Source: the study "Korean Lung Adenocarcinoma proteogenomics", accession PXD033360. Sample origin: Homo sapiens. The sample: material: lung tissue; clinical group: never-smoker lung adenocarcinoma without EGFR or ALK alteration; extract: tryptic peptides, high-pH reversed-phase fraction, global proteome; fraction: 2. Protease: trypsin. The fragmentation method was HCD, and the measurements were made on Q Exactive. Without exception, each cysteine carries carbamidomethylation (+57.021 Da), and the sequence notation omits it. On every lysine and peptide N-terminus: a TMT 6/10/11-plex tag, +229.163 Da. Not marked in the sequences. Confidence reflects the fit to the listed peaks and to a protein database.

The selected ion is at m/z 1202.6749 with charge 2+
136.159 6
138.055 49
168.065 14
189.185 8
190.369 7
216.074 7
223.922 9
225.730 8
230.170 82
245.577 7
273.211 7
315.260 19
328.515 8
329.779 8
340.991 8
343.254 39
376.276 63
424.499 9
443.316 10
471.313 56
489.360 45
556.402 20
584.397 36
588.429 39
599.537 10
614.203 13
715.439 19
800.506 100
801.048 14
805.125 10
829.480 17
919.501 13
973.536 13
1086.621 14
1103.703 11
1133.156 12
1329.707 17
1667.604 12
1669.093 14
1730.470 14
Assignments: y(1) at 376.28; y(2) at 489.36; y(3) at 588.43; y(5) at 800.51; b(1) at 343.25; b(2) at 471.31; b(3) at 584.40; b(4) at 715.44; b(5) at 829.48; b(7) at 973.54; b(8) at 1086.62; b(10) at 1329.71; a(1) at 315.26; a(2) at 443.32; a(3) at 556.40; intact tag at 230.17
Best hit: IQLMNSGIGWFQPDVLK (firm)
Modified residues: only the fixed ones
Molecular formula: C106[13C]8H180N24[15N]2O28S
Monoisotopic mass: 2403.3390 Da
From protein: BPI fold-containing family B member 1 (BPIFB1, Q8TDL5)
Stretches of unproven order: S6-G7, G9-W10, F11-Q12, P13-D14